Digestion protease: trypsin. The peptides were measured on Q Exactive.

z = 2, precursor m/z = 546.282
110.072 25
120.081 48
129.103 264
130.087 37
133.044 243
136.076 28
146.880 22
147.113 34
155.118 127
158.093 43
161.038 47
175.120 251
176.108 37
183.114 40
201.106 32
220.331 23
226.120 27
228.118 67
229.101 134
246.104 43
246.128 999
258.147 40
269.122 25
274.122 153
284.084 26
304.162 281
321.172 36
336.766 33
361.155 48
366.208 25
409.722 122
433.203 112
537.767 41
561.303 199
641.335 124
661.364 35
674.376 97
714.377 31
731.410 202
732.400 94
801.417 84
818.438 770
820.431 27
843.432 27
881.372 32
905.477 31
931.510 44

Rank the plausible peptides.
* C(+57.02)LSGIKEER, probability 99%

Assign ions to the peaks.
y1 +R	175.120
y2 +E	304.162
y3 +E	433.203
y4 +K	561.303
y5 +I	674.376
y6 +G	731.410
y6++	366.208
y7 +S	818.438
y7++	409.722
y8 +L	931.510
b2 +C(+57.02)L	274.122
b3 +S	361.155
y1-NH3	158.093
y6-NH3	714.377
y7-NH3	801.417
b6-H2O	641.335
b6-H2O++	321.172
a1	133.044
a2	246.128
parent-NH3++	537.767
internal KE	258.147

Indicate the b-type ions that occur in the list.
b2 and b3.

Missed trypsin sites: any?
No cut occurred after K6, so the count is 1.

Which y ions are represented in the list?
y1, y2, y3, y4, y5, y6, y7 and y8.

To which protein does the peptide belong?
6-phosphogluconate dehydrogenase, decarboxylating (ppm-2, Q7SFZ4), residues 290 to 298.